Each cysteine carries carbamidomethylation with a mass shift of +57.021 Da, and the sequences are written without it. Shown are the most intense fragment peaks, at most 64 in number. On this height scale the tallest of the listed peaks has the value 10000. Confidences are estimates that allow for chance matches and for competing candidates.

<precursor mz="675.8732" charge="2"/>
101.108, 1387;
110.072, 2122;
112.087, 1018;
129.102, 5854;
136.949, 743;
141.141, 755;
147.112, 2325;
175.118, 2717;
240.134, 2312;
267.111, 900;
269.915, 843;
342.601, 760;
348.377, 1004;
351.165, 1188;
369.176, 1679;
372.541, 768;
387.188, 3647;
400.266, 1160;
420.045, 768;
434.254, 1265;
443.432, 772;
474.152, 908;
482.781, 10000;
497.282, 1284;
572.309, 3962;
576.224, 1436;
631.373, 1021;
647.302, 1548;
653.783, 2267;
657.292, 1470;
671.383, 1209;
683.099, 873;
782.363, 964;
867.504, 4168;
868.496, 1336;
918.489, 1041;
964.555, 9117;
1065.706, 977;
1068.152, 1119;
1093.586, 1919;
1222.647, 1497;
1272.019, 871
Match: KEEPPVVPQTAR (very high)
Elemental formula: C59H99N17O19
Theoretical neutral mass: 1349.7303 Da
Precursor error: +1.1 ppm
Neutral mass: 1349.732 Da
Order not fixed by the main ion series: P5-V6, P8-A11
Peak identities:
101.108, 1387 = a1;
110.072, 2122 = ?;
112.087, 1018 = imm R-NH3;
129.102, 5854 = ?;
136.949, 743 = ?;
141.141, 755 = ?;
147.112, 2325 = ?;
175.118, 2717 = y1;
240.134, 2312 = b2-H2O;
267.111, 900 = ?;
269.915, 843 = ?;
342.601, 760 = ?;
348.377, 1004 = ?;
351.165, 1188 = ?;
369.176, 1679 = b3-H2O;
372.541, 768 = ?;
387.188, 3647 = b3;
400.266, 1160 = ?;
420.045, 768 = ?;
434.254, 1265 = y8 2+;
443.432, 772 = ?;
474.152, 908 = ?;
482.781, 10000 = y9 2+;
497.282, 1284 = ?;
572.309, 3962 = y5;
576.224, 1436 = ?;
631.373, 1021 = ?;
647.302, 1548 = ?;
653.783, 2267 = ?;
657.292, 1470 = ?;
671.383, 1209 = y6;
683.099, 873 = ?;
782.363, 964 = ?;
867.504, 4168 = y8;
868.496, 1336 = ?;
918.489, 1041 = ?;
964.555, 9117 = y9;
1065.706, 977 = ?;
1068.152, 1119 = ?;
1093.586, 1919 = y10;
1222.647, 1497 = y11;
1272.019, 871 = ?

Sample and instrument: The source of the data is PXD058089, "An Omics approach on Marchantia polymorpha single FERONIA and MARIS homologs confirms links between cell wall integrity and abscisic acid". Organism of origin: Marchantia polymorpha. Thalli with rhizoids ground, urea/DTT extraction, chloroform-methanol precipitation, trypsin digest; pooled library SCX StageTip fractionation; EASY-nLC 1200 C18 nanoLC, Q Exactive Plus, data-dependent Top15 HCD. Sample details: run type: fraction series; material: thallus with rhizoids; pooled conditions: Tak-1, Tak-2, Mpfer-1, Mpmri-1; extract: strong cation exchange fractionation; fraction: SCX fraction 7. The protease here was trypsin. The instrument in this experiment was Q Exactive Plus; ions were fragmented by HCD.